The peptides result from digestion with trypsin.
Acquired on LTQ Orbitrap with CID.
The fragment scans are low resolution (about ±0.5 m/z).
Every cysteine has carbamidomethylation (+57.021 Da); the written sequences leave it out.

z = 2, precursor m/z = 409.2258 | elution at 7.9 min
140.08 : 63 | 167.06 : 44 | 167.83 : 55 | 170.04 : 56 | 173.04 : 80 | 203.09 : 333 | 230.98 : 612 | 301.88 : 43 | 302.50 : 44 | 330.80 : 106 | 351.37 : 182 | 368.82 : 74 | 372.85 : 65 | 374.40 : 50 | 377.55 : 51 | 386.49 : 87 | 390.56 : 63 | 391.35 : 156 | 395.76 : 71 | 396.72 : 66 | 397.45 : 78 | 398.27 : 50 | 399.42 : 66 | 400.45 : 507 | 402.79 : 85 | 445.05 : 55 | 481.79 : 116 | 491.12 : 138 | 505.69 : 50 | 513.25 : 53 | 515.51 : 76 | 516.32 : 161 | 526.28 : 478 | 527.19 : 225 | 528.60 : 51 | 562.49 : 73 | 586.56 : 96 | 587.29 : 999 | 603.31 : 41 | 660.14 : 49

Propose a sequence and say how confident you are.
TEAAAAVGK
Confidence: 98%

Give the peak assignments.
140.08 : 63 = unknown | 167.06 : 44 = unknown | 167.83 : 55 = unknown | 170.04 : 56 = unknown | 173.04 : 80 = unknown | 203.09 : 333 = a2 | 230.98 : 612 = b2 | 301.88 : 43 = unknown | 302.50 : 44 = unknown | 330.80 : 106 = unknown | 351.37 : 182 = unknown | 368.82 : 74 = unknown | 372.85 : 65 = unknown | 374.40 : 50 = unknown | 377.55 : 51 = unknown | 386.49 : 87 = unknown | 390.56 : 63 = unknown | 391.35 : 156 = unknown | 395.76 : 71 = unknown | 396.72 : 66 = unknown | 397.45 : 78 = unknown | 398.27 : 50 = unknown | 399.42 : 66 = unknown | 400.45 : 507 = prec-H2O²⁺ | 402.79 : 85 = unknown | 445.05 : 55 = unknown | 481.79 : 116 = unknown | 491.12 : 138 = unknown | 505.69 : 50 = unknown | 513.25 : 53 = unknown | 515.51 : 76 = unknown | 516.32 : 161 = y6 | 526.28 : 478 = unknown | 527.19 : 225 = unknown | 528.60 : 51 = unknown | 562.49 : 73 = unknown | 586.56 : 96 = unknown | 587.29 : 999 = y7 | 603.31 : 41 = unknown | 660.14 : 49 = unknown